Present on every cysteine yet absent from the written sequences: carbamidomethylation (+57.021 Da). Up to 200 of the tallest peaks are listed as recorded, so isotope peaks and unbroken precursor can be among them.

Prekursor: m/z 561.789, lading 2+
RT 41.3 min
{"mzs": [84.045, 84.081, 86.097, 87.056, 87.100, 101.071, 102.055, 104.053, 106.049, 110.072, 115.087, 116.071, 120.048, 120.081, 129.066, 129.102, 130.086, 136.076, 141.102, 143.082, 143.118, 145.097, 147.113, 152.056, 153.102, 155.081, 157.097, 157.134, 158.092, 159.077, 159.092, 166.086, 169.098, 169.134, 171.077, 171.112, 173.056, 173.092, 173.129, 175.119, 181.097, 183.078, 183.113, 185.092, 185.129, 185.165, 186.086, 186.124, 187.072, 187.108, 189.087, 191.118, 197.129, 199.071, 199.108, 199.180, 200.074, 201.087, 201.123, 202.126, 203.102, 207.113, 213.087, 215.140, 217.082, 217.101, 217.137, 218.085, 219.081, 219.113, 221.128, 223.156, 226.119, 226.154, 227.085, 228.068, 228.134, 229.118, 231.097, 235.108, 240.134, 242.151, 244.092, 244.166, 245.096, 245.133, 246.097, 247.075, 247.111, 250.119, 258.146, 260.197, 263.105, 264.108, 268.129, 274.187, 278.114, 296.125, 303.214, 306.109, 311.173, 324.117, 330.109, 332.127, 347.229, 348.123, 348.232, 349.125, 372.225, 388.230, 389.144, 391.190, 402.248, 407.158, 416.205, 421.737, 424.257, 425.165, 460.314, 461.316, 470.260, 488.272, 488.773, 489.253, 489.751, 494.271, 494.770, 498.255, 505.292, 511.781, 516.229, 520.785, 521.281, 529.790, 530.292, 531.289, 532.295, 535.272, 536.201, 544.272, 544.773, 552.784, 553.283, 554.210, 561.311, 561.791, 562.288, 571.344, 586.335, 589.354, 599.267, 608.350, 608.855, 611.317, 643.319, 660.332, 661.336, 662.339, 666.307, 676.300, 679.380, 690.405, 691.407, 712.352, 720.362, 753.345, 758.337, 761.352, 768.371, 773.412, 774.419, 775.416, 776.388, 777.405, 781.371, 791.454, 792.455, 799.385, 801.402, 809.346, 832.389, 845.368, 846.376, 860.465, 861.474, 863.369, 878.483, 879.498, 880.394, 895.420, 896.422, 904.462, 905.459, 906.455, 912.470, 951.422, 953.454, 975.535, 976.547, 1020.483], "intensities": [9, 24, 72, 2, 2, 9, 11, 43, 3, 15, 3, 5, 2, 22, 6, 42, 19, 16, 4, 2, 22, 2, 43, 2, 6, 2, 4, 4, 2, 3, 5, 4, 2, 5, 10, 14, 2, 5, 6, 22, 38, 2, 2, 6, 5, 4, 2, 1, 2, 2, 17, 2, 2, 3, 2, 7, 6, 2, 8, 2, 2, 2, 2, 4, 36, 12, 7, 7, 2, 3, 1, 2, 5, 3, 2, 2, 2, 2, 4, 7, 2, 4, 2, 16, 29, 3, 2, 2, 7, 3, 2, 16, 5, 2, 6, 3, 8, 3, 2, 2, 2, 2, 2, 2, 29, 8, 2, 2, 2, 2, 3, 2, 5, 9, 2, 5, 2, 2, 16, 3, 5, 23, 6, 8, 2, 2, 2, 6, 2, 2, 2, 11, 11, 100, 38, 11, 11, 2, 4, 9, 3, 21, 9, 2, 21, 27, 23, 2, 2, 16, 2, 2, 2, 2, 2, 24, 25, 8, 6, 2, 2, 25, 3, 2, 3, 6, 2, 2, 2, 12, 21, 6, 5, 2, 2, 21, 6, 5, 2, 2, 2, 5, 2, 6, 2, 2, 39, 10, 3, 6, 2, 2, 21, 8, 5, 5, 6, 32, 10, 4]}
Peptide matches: {"M[Oxidation]PSTTELSLK": "99%"}
Modified residues: oxidation on M1
Molecular formula: C47H83N11O18S
Calculated monoisotopic mass: 1121.5638 Da
Intensity explained: 52%
Backbone bonds with an ion: 9 of 9
Neutral mass: 1121.563 Da
Residues whose order the peaks leave open: none
Peak assignments:
* 529.790 = precursor-CH4SO²⁺
* 86.097 = imm L/I
* 147.113 = y1
* 104.053 = imm M
* 129.102 = y1-H2O
* 878.483 = y8
* 181.097 = b2-CH4SO
* 530.292 = precursor-CH4SO²⁺ 13C
* 975.535 = y9
* 347.229 = y3
* 245.096 = b2
* 561.791 = precursor²⁺
* 690.405 = y6
* 84.081 = imm K-NH3
* 562.288 = precursor²⁺ 13C
* 488.272 = y9²⁺
* 552.784 = precursor-H2O²⁺
* 791.454 = y7
* 774.419 = y7-NH3
* 130.086 = y1-NH3
* 260.197 = y2
* 460.314 = y4
* 589.354 = y5
* 217.101 = a2
* 102.055 = imm E
* 553.283 = precursor-H2O²⁺ 13C
* 84.045 = imm E-H2O
* 860.465 = y8-H2O
* 488.773 = y9²⁺ 13C
* 775.416 = y7-NH3 13C
* 792.455 = y7 13C
* 268.129 = b3-CH4SO
* 799.385 = b8-CH4SO
* 912.470 = b9-CH4SO
* 845.368 = b8-H2O
* 691.407 = y6 13C
* 461.316 = y4 13C
* 87.100 = imm L/I 13C
* 712.352 = b7-CH4SO
* 846.376 = b8-H2O 13C
* 599.267 = b6-CH4SO
* 758.337 = b7-H2O
* 861.474 = y8-H2O 13C
* 571.344 = y5-H2O
* 227.085 = b2-H2O
* 332.127 = b3
* 246.097 = b2 13C
* 516.229 = internal PSTTE
* 348.232 = y3 13C
* 120.048 = a1

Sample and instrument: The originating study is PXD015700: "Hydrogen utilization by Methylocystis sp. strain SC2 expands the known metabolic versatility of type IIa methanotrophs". Taxon: Methylocystis hydrogenophila. Sample details: strain: SC2; material: cells. The digest was prepared with trypsin. Measurements were performed with Q Exactive as the instrument.